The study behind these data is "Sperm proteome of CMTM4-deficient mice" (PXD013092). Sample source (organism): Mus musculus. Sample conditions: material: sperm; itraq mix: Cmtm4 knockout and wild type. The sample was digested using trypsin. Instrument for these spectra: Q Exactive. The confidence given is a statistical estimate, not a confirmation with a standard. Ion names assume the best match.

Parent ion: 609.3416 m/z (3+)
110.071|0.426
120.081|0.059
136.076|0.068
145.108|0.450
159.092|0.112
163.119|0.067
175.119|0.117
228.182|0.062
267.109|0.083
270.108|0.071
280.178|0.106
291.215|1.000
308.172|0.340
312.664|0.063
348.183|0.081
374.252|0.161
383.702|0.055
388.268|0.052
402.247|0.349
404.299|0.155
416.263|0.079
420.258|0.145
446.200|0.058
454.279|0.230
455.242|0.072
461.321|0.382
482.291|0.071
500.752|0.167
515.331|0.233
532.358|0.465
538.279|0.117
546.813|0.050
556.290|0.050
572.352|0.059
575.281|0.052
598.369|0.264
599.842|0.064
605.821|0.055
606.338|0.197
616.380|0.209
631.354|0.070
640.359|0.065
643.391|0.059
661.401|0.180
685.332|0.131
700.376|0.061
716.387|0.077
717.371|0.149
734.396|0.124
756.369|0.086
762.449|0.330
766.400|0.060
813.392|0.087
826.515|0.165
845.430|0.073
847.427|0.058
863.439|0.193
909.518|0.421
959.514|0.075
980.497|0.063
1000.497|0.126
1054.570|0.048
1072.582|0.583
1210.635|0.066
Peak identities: {"y1": 291.22, "y2": 420.26, "y3": 606.34, "y4": 734.40, "y5": 863.44, "y6": 1000.50, "y6++": 500.75, "y8": 1210.64, "y8++": 605.82, "b3": 402.25, "b4": 515.33, "b5": 616.38, "b7": 826.52, "b8++": 482.29, "b9++": 546.81, "y4-H2O": 716.39, "y4-NH3": 717.37, "y5-H2O": 845.43, "b5-H2O": 598.37, "a3": 374.25, "HE internal": 267.11, "imm H": 110.07, "imm W": 159.09, "cleaved tag": 145.11}
Top hit: [iTRAQ4plex]-SGIITPIHEQWEK[iTRAQ4plex], 99%
Modifications: an iTRAQ 4-plex tag on the N-terminus and an iTRAQ 4-plex tag on K13 | Formula: C78[13C]6H132N20[15N]2O23 | Mass error: +2.8 ppm | Matched intensity: 48% | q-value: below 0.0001 | Protein's organism: Mus musculus | Observed mass: 1825.003 Da